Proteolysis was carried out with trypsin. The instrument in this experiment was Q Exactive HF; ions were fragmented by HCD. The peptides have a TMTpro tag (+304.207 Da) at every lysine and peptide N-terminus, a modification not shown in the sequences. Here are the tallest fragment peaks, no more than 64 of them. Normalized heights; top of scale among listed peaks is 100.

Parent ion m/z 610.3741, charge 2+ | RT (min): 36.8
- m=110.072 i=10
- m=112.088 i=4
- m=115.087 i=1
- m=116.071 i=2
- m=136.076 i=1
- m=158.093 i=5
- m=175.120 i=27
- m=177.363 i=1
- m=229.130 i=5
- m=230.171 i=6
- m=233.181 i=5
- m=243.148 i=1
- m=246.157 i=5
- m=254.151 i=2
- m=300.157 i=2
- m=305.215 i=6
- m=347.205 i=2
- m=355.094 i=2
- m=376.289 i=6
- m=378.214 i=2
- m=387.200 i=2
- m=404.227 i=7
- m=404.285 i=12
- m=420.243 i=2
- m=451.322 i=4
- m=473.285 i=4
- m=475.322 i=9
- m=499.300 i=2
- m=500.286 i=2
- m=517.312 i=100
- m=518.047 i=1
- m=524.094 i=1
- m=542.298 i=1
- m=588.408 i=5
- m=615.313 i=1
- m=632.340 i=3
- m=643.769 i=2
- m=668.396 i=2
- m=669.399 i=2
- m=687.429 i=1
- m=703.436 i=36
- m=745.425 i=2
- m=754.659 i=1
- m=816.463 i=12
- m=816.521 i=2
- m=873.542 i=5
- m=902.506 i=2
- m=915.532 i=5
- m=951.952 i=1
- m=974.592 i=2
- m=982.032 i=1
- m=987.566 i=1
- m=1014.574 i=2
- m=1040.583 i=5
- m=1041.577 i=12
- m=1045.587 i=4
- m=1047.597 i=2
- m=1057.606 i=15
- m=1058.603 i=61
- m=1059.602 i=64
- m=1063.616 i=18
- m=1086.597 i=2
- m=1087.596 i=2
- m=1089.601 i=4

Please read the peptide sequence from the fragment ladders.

Precursor (2+) at m/z 610.3741: neutral mass 1218.734 Da.

y ions, from the C-terminus, starting at water plus a proton (19.018):
y1 175.120: +156.102 = R
y2 246.157: +71.037 = A
y3 347.205: +101.048 = T
y4 404.227: +57.022 = G
y5 517.312: +113.085 = L/I
y6 632.340: +115.028 = D
y7 745.425: +113.085 = L/I
y8 816.463: +71.038 = A
MH+ exceeds the last y ion by 403.28, corresponding to V with the terminal +304.21

b series, N-terminal residue first, counted from a proton (1.007):
b1 404.285: +403.278 = V with the terminal +304.21
b2 475.322: +71.037 = A
b3 588.408: +113.086 = L/I
b4 703.436: +115.028 = D
b5 816.521: +113.085 = L/I
b6 873.542: +57.021 = G
b7 974.592: +101.050 = T
Last b -> MH+ - H2O (whole peptide): 227.14 = maybe A + R, or L/I + N, or Q + V; order not shown

The match is the peptide VALDLGTAR. Its calculated mass is 1218.726 Da. The mass differences alone cannot distinguish L from I.

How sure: confident, 99%
Identified fragments: 112.09 -> immonium R-NH3, 158.09 -> y1-NH3+, 175.12 -> y1+, 229.13 -> y2-NH3+, 246.16 -> y2+, 300.16 -> int. ALD, 305.22 -> intact tag, 347.21 -> y3+, 376.29 -> a1+, 387.20 -> y4-NH3+, 404.23 -> y4+, 404.29 -> b1+, 475.32 -> b2+, 499.30 -> y5-H2O+, 500.29 -> y5-NH3+, 517.31 -> y5+, 588.41 -> b3+, 615.31 -> y6-NH3+, 632.34 -> y6+, 703.44 -> b4+, 745.43 -> y7+, 816.46 -> y8+, 816.52 -> b5+, 873.54 -> b6+, 974.59 -> b7+